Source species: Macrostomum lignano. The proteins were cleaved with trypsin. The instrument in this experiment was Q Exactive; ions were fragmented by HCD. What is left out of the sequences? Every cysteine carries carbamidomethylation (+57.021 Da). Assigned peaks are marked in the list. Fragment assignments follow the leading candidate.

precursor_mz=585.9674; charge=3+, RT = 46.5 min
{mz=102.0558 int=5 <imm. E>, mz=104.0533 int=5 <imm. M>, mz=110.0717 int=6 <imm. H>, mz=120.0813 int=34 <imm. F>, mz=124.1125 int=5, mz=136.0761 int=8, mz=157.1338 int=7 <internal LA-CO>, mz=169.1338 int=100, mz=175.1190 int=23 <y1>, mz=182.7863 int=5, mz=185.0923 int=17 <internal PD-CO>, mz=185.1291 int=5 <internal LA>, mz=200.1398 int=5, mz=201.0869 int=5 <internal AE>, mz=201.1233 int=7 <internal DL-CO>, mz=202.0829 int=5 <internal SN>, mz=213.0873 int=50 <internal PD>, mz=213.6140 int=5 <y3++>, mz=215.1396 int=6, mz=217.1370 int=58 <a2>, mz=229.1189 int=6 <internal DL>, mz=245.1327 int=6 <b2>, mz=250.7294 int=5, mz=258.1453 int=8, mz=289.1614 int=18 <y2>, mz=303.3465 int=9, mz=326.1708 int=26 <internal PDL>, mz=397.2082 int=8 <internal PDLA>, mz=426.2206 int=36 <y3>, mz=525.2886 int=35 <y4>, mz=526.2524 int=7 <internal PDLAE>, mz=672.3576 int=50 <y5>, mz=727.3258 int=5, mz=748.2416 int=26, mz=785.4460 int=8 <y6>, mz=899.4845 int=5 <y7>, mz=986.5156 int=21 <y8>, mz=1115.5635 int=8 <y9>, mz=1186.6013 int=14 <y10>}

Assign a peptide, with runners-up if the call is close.
LMPDLAESNIFVHNR [firm, 99%]

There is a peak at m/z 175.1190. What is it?
The peak at m/z 175.1190 comes from y1, that is, the last residue (R), charge 1+.

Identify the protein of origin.
UspA domain-containing protein (BOX15_Mlig030568g1, A0A267FK68), residues 88 to 102.